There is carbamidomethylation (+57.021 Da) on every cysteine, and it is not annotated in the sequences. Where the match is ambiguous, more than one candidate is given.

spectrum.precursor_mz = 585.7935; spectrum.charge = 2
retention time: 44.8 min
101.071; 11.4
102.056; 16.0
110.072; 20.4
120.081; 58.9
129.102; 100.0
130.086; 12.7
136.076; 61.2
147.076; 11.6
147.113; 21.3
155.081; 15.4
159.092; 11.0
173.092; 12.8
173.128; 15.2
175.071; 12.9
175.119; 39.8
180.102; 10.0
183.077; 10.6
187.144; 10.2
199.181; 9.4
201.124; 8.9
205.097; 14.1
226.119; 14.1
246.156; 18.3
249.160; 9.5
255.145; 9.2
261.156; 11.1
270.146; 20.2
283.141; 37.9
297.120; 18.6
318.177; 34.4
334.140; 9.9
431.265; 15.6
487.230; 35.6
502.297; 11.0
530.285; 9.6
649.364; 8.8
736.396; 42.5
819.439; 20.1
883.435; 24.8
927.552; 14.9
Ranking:
1. SSIM[Oxidation]SFAIGNK (very strong, 99%)
Mods: oxidation on M4
Error: -2.2 ppm
Cleavages seen: 9 of 10
Protein: Collagen type VI alpha 3 chain (COL6A3, A0ABI7X184)
Protein positions: 369-379
Stretches of unproven order: none
Ion assignments:
101.071; 11.4 ?
102.056; 16.0 ?
110.072; 20.4 ?
120.081; 58.9 imm F
129.102; 100.0 y1-H2O
130.086; 12.7 y1-NH3
136.076; 61.2 ?
147.076; 11.6 a2
147.113; 21.3 y1
155.081; 15.4 ?
159.092; 11.0 ?
173.092; 12.8 ?
173.128; 15.2 ?
175.071; 12.9 b2
175.119; 39.8 ?
180.102; 10.0 ?
183.077; 10.6 ?
187.144; 10.2 ?
199.181; 9.4 ?
201.124; 8.9 ?
205.097; 14.1 ?
226.119; 14.1 ?
246.156; 18.3 ?
249.160; 9.5 ?
255.145; 9.2 ?
261.156; 11.1 y2
270.146; 20.2 b3-H2O
283.141; 37.9 ?
297.120; 18.6 ?
318.177; 34.4 y3
334.140; 9.9 ?
431.265; 15.6 y4
487.230; 35.6 ?
502.297; 11.0 y5
530.285; 9.6 ?
649.364; 8.8 y6
736.396; 42.5 y7
819.439; 20.1 y8-CH4SO
883.435; 24.8 y8
927.552; 14.9 ?

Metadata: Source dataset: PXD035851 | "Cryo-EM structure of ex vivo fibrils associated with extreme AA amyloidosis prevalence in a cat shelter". Sample from Felis catus. Experimental condition: strain: domestic short hair; material: kidney; health: AA amyloidosis with renal failure; setting: animal shelter. Proteolysis: trypsin. MS instrument: Q Exactive | fragmentation: HCD.